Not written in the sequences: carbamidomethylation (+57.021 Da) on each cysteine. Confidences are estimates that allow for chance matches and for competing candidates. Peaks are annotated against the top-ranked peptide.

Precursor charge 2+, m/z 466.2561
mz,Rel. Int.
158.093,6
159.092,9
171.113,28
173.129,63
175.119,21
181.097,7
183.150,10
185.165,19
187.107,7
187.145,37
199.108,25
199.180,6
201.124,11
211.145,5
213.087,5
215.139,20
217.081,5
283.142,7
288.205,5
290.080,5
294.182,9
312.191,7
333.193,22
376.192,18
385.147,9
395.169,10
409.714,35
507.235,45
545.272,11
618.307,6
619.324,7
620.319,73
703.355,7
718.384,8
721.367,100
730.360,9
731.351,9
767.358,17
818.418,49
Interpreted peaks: y1 = 175.12, y3 = 376.19, y4 = 507.24, y5 = 620.32, y6 = 721.37, y7 = 818.42, y7 2+ = 409.71, b2 = 211.15, b3 = 312.19, y1-NH3 = 158.09, y6-H2O = 703.36, b3-H2O = 294.18, a2 = 183.15, int PT-CO = 171.11, int PT-H2O = 181.10, int TL-CO = 187.15, int PT = 199.11, int TL = 215.14
Shortlist:
#1 IPTLMNSR - firm
Chemical formula: C39H70N12O12S
Bond coverage: 6 of 7
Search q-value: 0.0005
Precursor neutral mass: 930.498 Da
Order not shown by the fragments: N6-S7

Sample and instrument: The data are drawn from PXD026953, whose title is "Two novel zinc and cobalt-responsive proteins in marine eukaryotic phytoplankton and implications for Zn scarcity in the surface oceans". The sample: organism: Thalassiosira pseudonana; strain: CCMP1335; material: whole cells; treatment: cobalt added (no zinc); time: log phase; medium: EDTA-buffered trace metal seawater medium. The protease here was trypsin. MS used: Q Exactive.